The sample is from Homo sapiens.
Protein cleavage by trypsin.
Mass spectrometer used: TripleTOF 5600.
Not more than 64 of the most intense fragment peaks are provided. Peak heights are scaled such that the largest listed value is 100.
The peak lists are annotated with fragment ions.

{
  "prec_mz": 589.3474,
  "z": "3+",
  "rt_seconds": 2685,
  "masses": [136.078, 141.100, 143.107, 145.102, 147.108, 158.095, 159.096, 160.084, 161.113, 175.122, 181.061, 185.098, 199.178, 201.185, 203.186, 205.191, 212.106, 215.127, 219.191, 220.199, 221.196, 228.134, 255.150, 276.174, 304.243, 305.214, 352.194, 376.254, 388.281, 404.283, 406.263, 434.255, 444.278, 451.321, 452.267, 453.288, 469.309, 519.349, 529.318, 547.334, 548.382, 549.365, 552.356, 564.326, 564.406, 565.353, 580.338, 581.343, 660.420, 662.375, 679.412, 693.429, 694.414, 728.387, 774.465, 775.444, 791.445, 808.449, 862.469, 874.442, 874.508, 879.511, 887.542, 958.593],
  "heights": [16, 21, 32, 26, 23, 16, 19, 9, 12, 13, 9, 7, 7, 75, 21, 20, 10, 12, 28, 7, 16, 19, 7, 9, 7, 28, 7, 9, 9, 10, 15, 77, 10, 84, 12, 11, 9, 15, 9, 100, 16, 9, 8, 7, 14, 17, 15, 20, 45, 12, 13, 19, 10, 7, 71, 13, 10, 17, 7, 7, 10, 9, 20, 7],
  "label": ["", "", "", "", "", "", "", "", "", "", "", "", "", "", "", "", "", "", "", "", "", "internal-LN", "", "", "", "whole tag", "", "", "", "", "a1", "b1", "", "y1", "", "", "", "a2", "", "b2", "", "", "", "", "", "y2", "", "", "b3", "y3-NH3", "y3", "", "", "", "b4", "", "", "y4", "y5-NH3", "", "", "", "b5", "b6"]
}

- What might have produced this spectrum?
  [iTRAQ8plex]-ELLNLAENNK[iTRAQ8plex] (prob. 0.99)

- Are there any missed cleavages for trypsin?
  Zero.

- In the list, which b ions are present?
  b1, b2, b3, b4, b5 and b6.

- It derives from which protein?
  Deoxyribonuclease TATDN1 (TATDN1, Q6P1N9), residues 95 to 104.